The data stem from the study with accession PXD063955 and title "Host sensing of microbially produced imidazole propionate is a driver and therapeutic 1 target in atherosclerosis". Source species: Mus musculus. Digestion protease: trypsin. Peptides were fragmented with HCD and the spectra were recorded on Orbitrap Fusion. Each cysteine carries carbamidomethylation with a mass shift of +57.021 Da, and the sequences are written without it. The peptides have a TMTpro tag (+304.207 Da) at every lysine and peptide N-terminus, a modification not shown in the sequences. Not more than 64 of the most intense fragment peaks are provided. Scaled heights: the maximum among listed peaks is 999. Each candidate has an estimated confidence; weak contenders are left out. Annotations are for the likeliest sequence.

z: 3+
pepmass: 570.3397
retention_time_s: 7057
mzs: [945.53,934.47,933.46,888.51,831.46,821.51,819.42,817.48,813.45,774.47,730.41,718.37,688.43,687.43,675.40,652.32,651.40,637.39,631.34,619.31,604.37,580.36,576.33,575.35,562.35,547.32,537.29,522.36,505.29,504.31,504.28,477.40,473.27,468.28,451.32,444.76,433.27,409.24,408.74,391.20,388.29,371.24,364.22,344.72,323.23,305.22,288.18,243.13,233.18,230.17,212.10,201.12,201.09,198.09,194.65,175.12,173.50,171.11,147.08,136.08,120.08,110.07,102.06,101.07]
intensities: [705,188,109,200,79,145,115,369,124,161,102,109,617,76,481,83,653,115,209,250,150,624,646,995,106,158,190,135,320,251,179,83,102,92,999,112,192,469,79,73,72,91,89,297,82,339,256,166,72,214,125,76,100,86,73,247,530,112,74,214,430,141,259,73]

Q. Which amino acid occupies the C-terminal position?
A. K, lysine.

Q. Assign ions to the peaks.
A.
y1+ 451.32
y2+ 580.36
y3+ 651.40
y5+ 821.51
b1+ 433.27
b2+ 504.31
b3+ 575.35
b4+ 688.43
b5+ 817.48
b6+ 888.51
b7+ 945.53
y2-H2O+ 562.35
imm. Q 101.07
imm. E 102.06
tag ion 305.22

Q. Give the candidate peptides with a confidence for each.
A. QAALEAGLAEK - 0.99
Probably co-isolated: AEAVVNTVDISER/3 at m/z 569.65, with y1+ 175.12, y3+ 391.20, y4+ 504.28, b2+ 505.29, b3+ 576.33, y5+ 619.31, b4+ 675.40, y6+ 718.37, b5+ 774.47, y7+ 819.42, y8+ 933.46